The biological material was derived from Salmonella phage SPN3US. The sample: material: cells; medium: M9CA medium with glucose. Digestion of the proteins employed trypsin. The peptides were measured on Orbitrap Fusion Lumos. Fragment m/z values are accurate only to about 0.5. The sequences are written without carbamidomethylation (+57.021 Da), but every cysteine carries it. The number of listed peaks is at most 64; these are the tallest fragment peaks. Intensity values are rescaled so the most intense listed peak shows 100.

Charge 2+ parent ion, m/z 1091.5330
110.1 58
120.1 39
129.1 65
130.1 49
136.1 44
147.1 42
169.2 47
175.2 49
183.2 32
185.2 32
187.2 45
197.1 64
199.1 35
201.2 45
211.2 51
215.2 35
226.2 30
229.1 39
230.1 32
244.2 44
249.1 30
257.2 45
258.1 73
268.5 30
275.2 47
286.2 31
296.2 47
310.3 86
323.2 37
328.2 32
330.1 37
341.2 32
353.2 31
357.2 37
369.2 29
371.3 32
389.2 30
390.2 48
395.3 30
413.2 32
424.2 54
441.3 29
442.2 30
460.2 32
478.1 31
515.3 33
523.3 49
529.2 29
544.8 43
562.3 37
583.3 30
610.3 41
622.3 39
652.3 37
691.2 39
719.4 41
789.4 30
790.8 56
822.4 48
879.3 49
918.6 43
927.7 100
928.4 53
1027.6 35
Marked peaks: 110.1 [immonium H], 129.1 [y1-H2O], 147.1 [y1], 187.2 [a2], 197.1 [b2-H2O], 215.2 [b2], 257.2 [y2-H2O], 275.2 [y2], 310.3 [b3-H2O], 328.2 [b3], 390.2 [y3], 562.3 [y5], 691.2 [y6], 822.4 [y7]
Best match: LTLPPGATVEHMLMEGDDQK 90%
Error: +3.1 ppm | Backbone bonds with an ion: 8 of 19 | Precursor neutral mass: 2181.051 Da